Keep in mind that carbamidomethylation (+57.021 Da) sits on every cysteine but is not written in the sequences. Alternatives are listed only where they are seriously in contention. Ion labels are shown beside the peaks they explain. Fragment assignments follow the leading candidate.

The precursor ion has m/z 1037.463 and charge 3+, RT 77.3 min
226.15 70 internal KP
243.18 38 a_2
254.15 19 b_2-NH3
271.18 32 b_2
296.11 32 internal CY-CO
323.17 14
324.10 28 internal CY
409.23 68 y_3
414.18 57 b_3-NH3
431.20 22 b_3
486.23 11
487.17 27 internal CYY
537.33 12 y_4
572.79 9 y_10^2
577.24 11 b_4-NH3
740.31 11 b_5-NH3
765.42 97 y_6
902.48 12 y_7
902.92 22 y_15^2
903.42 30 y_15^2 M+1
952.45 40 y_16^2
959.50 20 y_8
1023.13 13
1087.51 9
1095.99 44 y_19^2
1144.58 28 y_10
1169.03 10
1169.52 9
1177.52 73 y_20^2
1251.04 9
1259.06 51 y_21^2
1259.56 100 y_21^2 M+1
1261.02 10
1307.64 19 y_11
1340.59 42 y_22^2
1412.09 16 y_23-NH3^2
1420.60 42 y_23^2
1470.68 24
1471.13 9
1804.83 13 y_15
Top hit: (+43.01)-KVCYYYDGDVGNYYYGQGHPMKPHR (confidence 0.99)
Mods: carbamylation on the N-terminus
Molecular formula: C140H192N38O40S2
Explained intensity: 90%
Bonds covered: 14 of 24
From protein: Histone deacetylase 1 (HDAC1, Q13547)
Protein positions: 10-34
Protein's organism: Homo sapiens
Observed mass: 3109.367 Da

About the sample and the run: The sample was taken from Homo sapiens. Experimental condition: strain: LoVo. For digestion, trypsin was used. The method of fragmentation was HCD.